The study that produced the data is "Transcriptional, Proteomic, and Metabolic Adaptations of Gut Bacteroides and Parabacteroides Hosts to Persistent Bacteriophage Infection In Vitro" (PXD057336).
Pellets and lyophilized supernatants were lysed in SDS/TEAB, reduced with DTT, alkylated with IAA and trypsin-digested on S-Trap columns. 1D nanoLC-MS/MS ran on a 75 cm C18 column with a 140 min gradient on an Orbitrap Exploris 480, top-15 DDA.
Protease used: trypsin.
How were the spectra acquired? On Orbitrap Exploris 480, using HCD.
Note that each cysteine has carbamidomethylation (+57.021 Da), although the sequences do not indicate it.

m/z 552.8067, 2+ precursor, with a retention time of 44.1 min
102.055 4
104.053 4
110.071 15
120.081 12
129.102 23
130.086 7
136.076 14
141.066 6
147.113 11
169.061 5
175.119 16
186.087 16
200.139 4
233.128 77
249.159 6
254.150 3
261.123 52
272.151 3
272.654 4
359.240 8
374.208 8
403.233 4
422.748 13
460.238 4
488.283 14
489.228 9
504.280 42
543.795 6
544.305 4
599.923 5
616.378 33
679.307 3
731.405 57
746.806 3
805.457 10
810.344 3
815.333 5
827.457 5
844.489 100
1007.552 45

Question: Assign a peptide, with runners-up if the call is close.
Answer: M[Oxidation]ILLNDTIR (95%)

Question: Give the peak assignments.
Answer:
  104.053 imm. M
  175.119 y_1+
  261.123 b_2+
  374.208 b_3+
  422.748 y_7++
  504.280 y_4+
  731.405 y_6+
  827.457 y_7-NH3+
  844.489 y_7+

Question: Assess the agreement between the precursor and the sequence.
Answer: Calculated m/z 552.8077 implies an error of -1.8 ppm.

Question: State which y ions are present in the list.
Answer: y1, y4, y6 and y7.